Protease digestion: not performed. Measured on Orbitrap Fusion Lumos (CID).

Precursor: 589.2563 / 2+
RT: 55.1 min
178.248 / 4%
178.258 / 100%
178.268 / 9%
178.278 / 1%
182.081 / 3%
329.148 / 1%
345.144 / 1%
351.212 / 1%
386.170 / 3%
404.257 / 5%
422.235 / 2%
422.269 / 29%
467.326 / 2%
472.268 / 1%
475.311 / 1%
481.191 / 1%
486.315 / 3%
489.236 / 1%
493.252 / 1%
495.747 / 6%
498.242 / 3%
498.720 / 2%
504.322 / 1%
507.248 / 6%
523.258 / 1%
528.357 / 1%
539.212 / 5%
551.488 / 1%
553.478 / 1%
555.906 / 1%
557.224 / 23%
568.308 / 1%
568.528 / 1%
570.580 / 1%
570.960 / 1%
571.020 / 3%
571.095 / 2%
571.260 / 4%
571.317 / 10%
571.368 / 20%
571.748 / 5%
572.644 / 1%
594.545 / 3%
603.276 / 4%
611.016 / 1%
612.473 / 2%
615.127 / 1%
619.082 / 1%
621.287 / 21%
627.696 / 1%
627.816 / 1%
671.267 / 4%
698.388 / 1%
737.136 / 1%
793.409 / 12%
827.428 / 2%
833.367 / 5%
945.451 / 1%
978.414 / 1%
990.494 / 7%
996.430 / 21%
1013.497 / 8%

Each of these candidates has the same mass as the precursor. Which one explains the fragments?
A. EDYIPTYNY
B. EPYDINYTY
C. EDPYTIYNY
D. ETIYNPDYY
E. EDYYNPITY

D: ETIYNPDYY. Ion matches (b and y): 2 for A, 2 for B, 2 for C, 8 for D and 2 for E.

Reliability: almost certain
Assigned peaks: 182.081 is y1 | 345.144 is y2 | 557.224 is y4 | 671.267 is y5 | 507.248 is b4 | 621.287 is b5 | 833.367 is b7 | 996.430 is b8 | 539.212 is y4-18 | 489.236 is b4-18 | 603.276 is b5-18 | 978.414 is b8-18
Further peaks fit a co-eluting peptide: STYEKALGYF [z=2] - 329.148 is y2 | 386.170 is y3 | 481.191 is b4 | 698.388 is y6 | 793.409 is b7 | 827.428 is y7 | 990.494 is y8 | 1013.497 is b9